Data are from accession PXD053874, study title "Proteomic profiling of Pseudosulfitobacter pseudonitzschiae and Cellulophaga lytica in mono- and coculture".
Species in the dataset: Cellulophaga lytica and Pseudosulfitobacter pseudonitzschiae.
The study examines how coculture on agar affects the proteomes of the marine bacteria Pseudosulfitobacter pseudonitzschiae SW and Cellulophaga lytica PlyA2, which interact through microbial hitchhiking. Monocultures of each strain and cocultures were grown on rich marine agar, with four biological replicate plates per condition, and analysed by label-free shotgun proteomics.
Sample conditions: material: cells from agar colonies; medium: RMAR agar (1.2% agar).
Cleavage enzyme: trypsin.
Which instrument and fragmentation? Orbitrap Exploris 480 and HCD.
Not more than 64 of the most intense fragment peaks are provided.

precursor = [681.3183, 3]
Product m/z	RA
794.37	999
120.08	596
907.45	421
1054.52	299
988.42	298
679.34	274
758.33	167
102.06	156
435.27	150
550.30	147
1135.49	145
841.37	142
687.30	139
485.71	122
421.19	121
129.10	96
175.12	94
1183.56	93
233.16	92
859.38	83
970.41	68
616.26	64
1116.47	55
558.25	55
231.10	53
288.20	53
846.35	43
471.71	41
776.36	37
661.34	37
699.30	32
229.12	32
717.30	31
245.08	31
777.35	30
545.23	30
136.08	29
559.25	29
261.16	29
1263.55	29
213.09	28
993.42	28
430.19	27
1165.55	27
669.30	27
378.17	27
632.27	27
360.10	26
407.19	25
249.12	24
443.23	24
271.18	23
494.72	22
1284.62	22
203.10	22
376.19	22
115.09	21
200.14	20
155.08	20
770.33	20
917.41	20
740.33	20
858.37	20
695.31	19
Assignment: AAKGDDEATEFIDEDFLR, 99%
Elemental formula: C88H132N22O34
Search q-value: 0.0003
Neutral mass: 2040.933 Da
Cleavage: one end was not made by the enzyme
Order taken from the database: A1-K3, G4-D5
Fragment matches: 102.06 -> immonium E | 115.09 -> a2 | 120.08 -> immonium F | 175.12 -> y1 | 200.14 -> internal AK | 229.12 -> internal ID | 233.16 -> internal FI-CO | 245.08 -> internal DE | 261.16 -> internal FI | 271.18 -> b3 | 288.20 -> y2 | 360.10 -> internal DDE | 376.19 -> internal FID | 421.19 -> b9-H2O^2 | 430.19 -> b9^2 | 435.27 -> y3 | 443.23 -> b5 | 485.71 -> b10-H2O^2 | 494.72 -> b10^2 | 550.30 -> y4 | 558.25 -> b6 | 559.25 -> b11-H2O^2 | 661.34 -> y5-H2O | 679.34 -> y5 | 687.30 -> b7 | 740.33 -> b8-H2O | 758.33 -> b8 | 776.36 -> y6-H2O | 794.37 -> y6 | 841.37 -> b9-H2O | 859.38 -> b9 | 907.45 -> y7 | 970.41 -> b10-H2O | 988.42 -> b10 | 1054.52 -> y8 | 1135.49 -> b11 | 1165.55 -> y9-H2O | 1183.56 -> y9